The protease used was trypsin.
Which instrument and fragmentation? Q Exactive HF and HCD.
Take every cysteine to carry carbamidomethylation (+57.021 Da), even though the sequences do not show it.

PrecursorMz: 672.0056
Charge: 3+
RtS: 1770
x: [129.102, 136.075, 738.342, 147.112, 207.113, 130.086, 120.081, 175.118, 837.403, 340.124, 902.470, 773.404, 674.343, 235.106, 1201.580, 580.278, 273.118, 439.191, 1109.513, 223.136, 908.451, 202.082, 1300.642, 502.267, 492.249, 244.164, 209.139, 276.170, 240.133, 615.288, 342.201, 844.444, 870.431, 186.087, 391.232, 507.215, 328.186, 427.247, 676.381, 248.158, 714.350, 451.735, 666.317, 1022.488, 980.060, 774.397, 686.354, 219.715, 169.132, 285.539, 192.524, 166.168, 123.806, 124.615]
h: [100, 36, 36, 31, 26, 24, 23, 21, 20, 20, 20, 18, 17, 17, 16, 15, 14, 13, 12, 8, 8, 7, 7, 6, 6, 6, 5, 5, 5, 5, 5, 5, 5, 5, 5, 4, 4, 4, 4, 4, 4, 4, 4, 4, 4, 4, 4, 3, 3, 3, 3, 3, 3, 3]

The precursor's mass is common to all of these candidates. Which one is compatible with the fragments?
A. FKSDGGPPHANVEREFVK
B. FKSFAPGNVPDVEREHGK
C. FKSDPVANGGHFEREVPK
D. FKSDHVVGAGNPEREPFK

Answer D: FKSDHVVGAGNPEREPFK. Matched b and y ions stand at 2 for A, 3 for B, 4 for C and 11 for D.

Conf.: high
Annotated peaks:
129.102 y1-H2O
147.112 y1
130.086 y1-NH3
120.081 imm(F)
340.124 internal SDH
902.470 y7
1201.580 y11
439.191 internal SDHV
1300.642 y12
502.267 y4-H2O
276.170 b2
615.288 b5
870.431 b8
186.087 internal GAG
391.232 y3
676.381 y5
714.350 b6
451.735 y7++
Another precursor seems to contribute: YASNAVSESM[Oxidation]IR [z=2] - y1 175.118, b2 235.106, b5 507.215, y6 738.342, y8 908.451, y9 1022.488